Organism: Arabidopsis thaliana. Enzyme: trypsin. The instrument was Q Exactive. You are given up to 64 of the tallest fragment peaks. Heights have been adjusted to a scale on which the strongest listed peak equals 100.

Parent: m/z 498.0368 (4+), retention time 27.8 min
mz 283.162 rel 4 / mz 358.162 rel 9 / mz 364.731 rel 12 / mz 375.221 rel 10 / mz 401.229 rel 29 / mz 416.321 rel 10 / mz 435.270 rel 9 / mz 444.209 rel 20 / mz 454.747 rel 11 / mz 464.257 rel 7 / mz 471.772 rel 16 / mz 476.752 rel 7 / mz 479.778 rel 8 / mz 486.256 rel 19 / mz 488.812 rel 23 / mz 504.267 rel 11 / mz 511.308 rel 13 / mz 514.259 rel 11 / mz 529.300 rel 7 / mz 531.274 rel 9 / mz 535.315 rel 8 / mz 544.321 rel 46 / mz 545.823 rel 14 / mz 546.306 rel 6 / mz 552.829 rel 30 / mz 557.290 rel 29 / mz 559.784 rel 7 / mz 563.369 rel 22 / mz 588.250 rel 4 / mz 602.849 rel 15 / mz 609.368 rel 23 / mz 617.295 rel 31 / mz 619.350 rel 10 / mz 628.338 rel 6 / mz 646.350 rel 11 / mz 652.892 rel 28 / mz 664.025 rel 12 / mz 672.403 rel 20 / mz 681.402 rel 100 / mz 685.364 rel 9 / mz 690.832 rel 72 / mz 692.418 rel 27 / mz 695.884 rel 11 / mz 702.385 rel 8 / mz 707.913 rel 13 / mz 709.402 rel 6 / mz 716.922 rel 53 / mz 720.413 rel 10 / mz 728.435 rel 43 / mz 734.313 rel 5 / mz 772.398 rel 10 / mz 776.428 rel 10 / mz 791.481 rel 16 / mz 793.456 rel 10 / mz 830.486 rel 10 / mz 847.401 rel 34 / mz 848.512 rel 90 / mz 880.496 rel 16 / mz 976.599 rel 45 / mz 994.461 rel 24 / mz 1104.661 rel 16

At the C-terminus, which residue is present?
Lysine, i.e. K.

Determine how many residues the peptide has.
It has 18 residues.

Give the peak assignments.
{"y4": 563.369, "y5 +E": 692.418, "y6 +V": 791.481, "y7 +G": 848.512, "y8 +K": 976.599, "y8++": 488.812, "y9 +Q": 1104.661, "y9++": 552.829, "y10++ +I": 609.368, "y11++ +S": 652.892, "y12++ +G": 681.402, "y13++ +A": 716.922, "b4": 444.209, "b5 +L": 557.290, "b6 +A": 628.338, "b7 +G": 685.364, "b8 +S": 772.398, "y7-H2O": 830.486, "y9-NH3++": 544.321, "y12-H2O++": 672.403, "y13-H2O++": 707.913, "a5": 529.300, "int DEL": 358.162, "int KDEL": 486.256, "int EFIR": 546.306}

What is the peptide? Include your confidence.
AKDELAGSIQKGVEFIRK
Confidence: 0.99

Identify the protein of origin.
Malate dehydrogenase 2, peroxisomal (PMDH2, Q9ZP05), residues 337 to 354; it is shared, with other genes numbering 1.

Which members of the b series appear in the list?
b4, b5, b6, b7 and b8.

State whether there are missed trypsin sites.
Missed cleavage count: 3; located after K2, K11 and R17.